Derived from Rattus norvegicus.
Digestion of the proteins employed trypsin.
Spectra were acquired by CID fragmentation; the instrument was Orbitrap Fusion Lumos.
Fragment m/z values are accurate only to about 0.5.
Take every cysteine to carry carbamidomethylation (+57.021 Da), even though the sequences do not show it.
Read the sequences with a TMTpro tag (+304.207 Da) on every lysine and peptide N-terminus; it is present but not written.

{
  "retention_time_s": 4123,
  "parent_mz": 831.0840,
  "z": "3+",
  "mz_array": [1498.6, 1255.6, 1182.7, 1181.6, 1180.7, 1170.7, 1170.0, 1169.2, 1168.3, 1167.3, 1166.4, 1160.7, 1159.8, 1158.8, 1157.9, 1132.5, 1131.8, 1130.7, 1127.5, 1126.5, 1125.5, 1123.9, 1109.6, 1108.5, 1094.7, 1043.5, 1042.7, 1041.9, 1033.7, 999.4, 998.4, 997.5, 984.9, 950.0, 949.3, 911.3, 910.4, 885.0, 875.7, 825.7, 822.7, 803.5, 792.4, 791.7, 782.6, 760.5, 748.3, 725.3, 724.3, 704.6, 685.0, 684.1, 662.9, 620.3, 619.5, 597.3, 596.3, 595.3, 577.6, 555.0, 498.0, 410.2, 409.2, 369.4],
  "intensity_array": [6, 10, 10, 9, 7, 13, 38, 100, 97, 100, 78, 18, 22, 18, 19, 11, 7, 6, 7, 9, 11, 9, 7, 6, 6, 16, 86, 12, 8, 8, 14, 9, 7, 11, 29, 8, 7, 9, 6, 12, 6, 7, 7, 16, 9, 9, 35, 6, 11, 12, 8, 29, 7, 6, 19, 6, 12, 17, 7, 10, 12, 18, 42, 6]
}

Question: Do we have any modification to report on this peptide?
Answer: No.

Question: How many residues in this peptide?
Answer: The peptide is 15 residues long.

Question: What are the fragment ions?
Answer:
ion	m/z
y3	409.2
b7^2	748.3
b10^2	949.3
b6^2	684.1
y5	595.3
b8^2	791.7
b3^2	498.0
b12^2	1041.9
y6	724.3
y9	1125.5
y9+i	1126.5
b13^2	1123.9
y8	997.5
b8-H2O^2	782.6
y7	910.4
b11^2	984.9
y6+i	725.3
b9-H2O^2	875.7
b1^2	369.4

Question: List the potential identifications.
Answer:
1. KQENEEQSWEADYAR | 0.99